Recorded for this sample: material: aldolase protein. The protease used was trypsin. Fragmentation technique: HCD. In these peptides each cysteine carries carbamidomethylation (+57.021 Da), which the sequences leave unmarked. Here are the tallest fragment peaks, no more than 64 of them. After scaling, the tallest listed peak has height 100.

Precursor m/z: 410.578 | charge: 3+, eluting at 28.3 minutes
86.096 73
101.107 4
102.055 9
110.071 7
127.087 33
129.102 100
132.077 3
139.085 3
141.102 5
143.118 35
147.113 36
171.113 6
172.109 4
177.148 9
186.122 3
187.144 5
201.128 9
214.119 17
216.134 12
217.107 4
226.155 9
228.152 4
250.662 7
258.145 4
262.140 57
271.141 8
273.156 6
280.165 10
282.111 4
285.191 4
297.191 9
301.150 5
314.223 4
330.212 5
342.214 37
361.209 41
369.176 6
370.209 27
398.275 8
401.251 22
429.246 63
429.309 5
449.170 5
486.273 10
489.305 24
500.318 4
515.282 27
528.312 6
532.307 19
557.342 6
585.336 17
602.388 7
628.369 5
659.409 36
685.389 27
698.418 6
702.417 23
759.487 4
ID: SKGGVVGIK[Carbamyl]VDK
Confidence: probable, 90%
Formula: C53H96N16O17 | Theoretical neutral mass: 1228.7139 Da | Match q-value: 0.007 | Protein match: Fructose-bisphosphate aldolase A (ALDOA, P00883) | Protein positions: 100-111 | Protein's organism: Oryctolagus cuniculus | Neutral mass: 1228.712 Da | Order not shown by the fragments: S1-K2, G4-V5
Annotated peaks:
147.113 y1
262.140 y2
361.209 y3
532.307 y4
702.417 y6
216.134 b2
273.156 b3
429.246 b5
528.312 b6
585.336 b7
698.418 b8
129.102 y1-18
515.282 y4-17
258.145 y4-17^2
628.369 y5-17
685.389 y6-17
401.251 a5
500.318 a6
557.342 a7
143.118 int GI-28
171.113 int GI
186.122 int KG
214.119 int GGV
285.191 int IK[Carbamyl]
342.214 int GIK[Carbamyl]
86.096 Imm-L/I
101.107 Imm-K